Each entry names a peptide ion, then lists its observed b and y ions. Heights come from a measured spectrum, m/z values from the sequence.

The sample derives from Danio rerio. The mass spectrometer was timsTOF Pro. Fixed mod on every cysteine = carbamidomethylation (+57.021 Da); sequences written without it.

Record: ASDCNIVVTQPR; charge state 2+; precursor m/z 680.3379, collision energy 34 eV
272.17 / 26% (y2+)
274.10 / 13% (b3+)
400.23 / 22% (y3+)
434.13 / 6% (b4+)
501.28 / 28% (y4+)
548.18 / 13% (b5+)
600.35 / 100% (y5+)
661.26 / 21% (b6+)
699.41 / 75% (y6+)
760.33 / 3% (b7+)
812.50 / 13% (y7+)
859.40 / 7% (b8+)
926.54 / 13% (y8+)
1086.57 / 3% (y9+)
1088.50 / 6% (b10+)
1201.60 / 10% (y10+)

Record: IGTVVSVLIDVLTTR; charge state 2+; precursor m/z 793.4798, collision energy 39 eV
272.16 / 74% (b3+)
371.23 / 52% (b4+)
377.21 / 13% (y3+)
470.30 / 28% (b5+)
490.30 / 66% (y4+)
557.33 / 44% (b6+)
589.37 / 100% (y5+)
656.40 / 20% (b7+)
704.39 / 62% (y6+)
769.48 / 60% (b8+)
817.48 / 51% (y7+)
930.56 / 48% (y8+)
1029.63 / 64% (y9+)
1116.66 / 34% (y10+)

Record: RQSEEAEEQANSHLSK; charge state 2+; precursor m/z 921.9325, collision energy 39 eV
285.17 / 44% (b2+)
484.29 / 75% (y4+)
501.24 / 92% (b4+)
571.32 / 56% (y5+)
630.28 / 63% (b5+)
685.36 / 37% (y6+)
701.32 / 54% (b6+)
756.40 / 69% (y7+)
830.36 / 17% (b7+)
884.46 / 47% (y8+)
959.41 / 76% (b8+)
1013.50 / 59% (y9+)
1272.55 / 64% (b11+)
1359.58 / 100% (b12+)

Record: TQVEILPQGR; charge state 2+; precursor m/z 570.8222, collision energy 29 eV
230.11 / 49% (b2+)
232.14 / 13% (y2+)
329.18 / 18% (b3+)
360.20 / 18% (y3+)
457.25 / 100% (y4+)
458.22 / 17% (b4+)
570.34 / 54% (y5+)
571.31 / 12% (b5+)
683.42 / 38% (y6+)
684.39 / 8% (b6+)
812.46 / 49% (y7+)
911.53 / 28% (y8+)
1039.59 / 17% (y9+)